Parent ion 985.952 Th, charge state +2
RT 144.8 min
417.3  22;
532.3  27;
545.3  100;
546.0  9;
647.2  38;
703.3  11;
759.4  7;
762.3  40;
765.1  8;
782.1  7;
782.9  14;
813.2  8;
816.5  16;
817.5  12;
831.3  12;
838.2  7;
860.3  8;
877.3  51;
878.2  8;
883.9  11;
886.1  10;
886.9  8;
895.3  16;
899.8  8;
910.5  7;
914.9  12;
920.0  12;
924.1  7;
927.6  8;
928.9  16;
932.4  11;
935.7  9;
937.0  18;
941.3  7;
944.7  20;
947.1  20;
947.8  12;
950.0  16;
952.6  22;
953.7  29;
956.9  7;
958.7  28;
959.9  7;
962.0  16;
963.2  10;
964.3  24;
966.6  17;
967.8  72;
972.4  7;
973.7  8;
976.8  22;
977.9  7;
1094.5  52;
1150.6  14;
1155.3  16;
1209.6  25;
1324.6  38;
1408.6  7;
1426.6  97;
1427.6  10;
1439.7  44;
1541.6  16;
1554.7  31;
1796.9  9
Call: (+229.16)-SLDGTLYDDDDDIER
Confidence: almost certain
Runners-up: none
Formula: C79[13C]4H128N19[15N]O35
Calculated monoisotopic mass: 1969.8955 Da
Matched intensity: 54%
Bonds covered: 10 of 14
Protein: DENN domain containing 1B (Dennd1b, A0A8I6G9D3)
Protein positions: 543-557
Neutral mass: 1969.889 Da
Annotation: y3+ (417.3), y4+ (532.3), b3+ (545.3), y5+ (647.2), b5+ (703.3), y6+ (762.3), b6+ (816.5), y7-NH3+ (860.3), y7+ (877.3), y7+ isotope (878.2), prec-H2O++ (976.8), b8+ (1094.5), y9+ (1155.3), b9+ (1209.6), b10+ (1324.6), y12-H2O+ (1408.6), y12+ (1426.6), y12+ isotope (1427.6), b11+ (1439.7), y13+ (1541.6), b12+ (1554.7), b14+ (1796.9)

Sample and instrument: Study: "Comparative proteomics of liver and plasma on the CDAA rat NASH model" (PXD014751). The sample is from Rattus norvegicus. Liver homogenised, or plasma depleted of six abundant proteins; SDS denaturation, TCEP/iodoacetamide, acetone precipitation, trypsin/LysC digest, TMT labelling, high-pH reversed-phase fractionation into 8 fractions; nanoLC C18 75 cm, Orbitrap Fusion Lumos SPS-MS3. The sample: strain: Han Wistar (RjHan:WI); time: 12 weeks on diet; diet: CDAA and CSAA animals mixed in one TMT plex. The digestion used trypsin. MS instrument: Orbitrap Fusion Lumos | fragmentation: CID. Expect fragment mass errors of up to 0.5 m/z.